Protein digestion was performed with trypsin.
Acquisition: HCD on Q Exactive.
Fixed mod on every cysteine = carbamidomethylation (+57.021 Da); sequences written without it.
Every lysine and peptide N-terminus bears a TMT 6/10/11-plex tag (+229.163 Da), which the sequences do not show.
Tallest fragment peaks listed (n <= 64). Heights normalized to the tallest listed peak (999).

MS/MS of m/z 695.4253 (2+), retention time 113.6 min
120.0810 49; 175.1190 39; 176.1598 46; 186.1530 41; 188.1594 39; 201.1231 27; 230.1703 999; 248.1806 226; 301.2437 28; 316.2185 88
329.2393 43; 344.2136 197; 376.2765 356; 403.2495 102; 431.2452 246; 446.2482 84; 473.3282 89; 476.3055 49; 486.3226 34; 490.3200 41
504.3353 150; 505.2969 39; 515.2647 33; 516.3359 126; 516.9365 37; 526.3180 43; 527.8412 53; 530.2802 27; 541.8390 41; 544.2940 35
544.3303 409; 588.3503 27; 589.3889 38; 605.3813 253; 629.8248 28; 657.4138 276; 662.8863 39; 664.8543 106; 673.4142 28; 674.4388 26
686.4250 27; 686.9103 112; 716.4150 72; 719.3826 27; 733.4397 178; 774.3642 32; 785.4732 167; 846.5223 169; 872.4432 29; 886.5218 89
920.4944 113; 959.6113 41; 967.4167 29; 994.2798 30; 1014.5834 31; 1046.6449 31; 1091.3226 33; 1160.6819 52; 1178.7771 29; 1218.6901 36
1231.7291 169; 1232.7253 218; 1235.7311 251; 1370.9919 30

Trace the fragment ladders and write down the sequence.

Neutral mass 1388.836 Da (precursor m/z 695.4253, 2+).

From the C-terminus, the y series, with water plus one proton (19.018) as its origin:
y1 376.2765: +357.2587 = K(+229.16)
y2 504.3353: +128.0588 = Q
y3 605.3813: +101.0460 = T
y4 733.4397: +128.0584 = Q
y5 846.5223: +113.0826 = L/I
y6 959.6113: +113.0890 = L/I
y7 1046.6449: +87.0336 = S
Taking the last y ion from MH+ leaves 343.20 = N with the terminal +229.16

b series, reading in from the N-terminus, initial value a proton (1.007):
b1 344.2136: +343.2063 = N with the terminal +229.16
b2 431.2452: +87.0316 = S
b3 544.3303: +113.0851 = L/I
b4 657.4138: +113.0835 = L/I
b5 785.4732: +128.0594 = Q
b6 886.5218: +101.0486 = T
b7 1014.5834: +128.0616 = Q
Subtracting water and the last b ion from MH+: 357.25 = K(+229.16)

The match is the peptide NSLIQTQK. Its calculated mass is 1388.839 Da. These steps cannot tell L from I.

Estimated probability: 99%
Labelled peaks: {"201.1231": "int SL", "230.1703": "intact tag", "316.2185": "a1", "344.2136": "b1", "376.2765": "y1", "403.2495": "a2", "431.2452": "b2", "486.3226": "y2-H2O", "504.3353": "y2", "516.3359": "a3", "526.3180": "b3-H2O", "544.3303": "b3", "588.3503": "y3-NH3", "605.3813": "y3", "657.4138": "b4", "686.4250": "prec-H2O 2+", "686.9103": "prec-NH3 2+", "716.4150": "y4-NH3", "733.4397": "y4", "785.4732": "b5", "846.5223": "y5", "886.5218": "b6", "959.6113": "y6", "1014.5834": "b7", "1046.6449": "y7"}